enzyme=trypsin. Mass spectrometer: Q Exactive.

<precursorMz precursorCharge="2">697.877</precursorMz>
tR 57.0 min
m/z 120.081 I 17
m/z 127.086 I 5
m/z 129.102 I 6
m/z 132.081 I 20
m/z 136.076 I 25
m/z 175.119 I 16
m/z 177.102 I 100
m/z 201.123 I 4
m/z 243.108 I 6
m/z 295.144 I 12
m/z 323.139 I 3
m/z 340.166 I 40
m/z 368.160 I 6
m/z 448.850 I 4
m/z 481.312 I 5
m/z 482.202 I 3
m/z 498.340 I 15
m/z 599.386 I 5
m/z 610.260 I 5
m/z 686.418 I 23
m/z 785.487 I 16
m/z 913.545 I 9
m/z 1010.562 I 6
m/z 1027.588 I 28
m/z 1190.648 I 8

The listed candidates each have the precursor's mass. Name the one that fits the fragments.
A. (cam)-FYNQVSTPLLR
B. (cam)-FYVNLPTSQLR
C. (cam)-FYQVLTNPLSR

A fits best. Matching the b and y ions to the spectrum gives 11 for A, 4 for B and 4 for C.

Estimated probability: 85%
Peaks accounted for:
ion	m/z
y1	175.119
y4	498.340
y5	599.386
y6	686.418
y7	785.487
y8	913.545
y9	1027.588
y10	1190.648
b2	368.160
b3	482.202
b4	610.260
y4-NH3	481.312
y9-NH3	1010.562
a1	177.102
a2	340.166
internal NQ	243.108
F immonium	120.081
Y immonium	136.076